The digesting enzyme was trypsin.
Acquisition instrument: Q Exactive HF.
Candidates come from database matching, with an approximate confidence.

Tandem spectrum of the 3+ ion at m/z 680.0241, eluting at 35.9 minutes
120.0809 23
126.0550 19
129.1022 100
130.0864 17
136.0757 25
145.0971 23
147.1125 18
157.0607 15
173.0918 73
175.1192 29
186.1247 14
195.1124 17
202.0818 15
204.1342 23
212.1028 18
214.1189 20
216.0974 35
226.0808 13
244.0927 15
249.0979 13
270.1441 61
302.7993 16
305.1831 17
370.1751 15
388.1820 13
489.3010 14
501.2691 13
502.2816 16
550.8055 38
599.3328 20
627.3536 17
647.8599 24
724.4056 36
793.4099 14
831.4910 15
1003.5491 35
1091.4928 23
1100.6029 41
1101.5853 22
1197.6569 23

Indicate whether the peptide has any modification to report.
The answer is no.

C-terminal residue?
Arginine (R)

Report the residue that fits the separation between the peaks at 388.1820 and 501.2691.
The interval measures 113.0871 and matches leucine or isoleucine (L/I), residue mass 113.0841.

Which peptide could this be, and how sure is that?
TASQIENPPPPLSSTKTNR (very high, 99%)

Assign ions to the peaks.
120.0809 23 ?
126.0550 19 ?
129.1022 100 ?
130.0864 17 ?
136.0757 25 ?
145.0971 23 a2
147.1125 18 ?
157.0607 15 ?
173.0918 73 b2
175.1192 29 y1
186.1247 14 ?
195.1124 17 ?
202.0818 15 ?
204.1342 23 ?
212.1028 18 ?
214.1189 20 ?
216.0974 35 ?
226.0808 13 ?
244.0927 15 ?
249.0979 13 ?
270.1441 61 ?
302.7993 16 ?
305.1831 17 ?
370.1751 15 b4-H2O
388.1820 13 b4
489.3010 14 ?
501.2691 13 b5
502.2816 16 y9++
550.8055 38 y10++
599.3328 20 y11++
627.3536 17 ?
647.8599 24 y12++
724.4056 36 ?
793.4099 14 y7
831.4910 15 ?
1003.5491 35 y9
1091.4928 23 ?
1100.6029 41 y10
1101.5853 22 ?
1197.6569 23 y11

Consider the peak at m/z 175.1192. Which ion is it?
m/z 175.1192 is assigned as y1, that is, the last residue (R), charge 1+.

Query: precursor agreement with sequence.
The m/z should be 680.0236 in theory, so the error is +0.7 ppm.

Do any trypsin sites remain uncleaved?
After K16; 1 in total.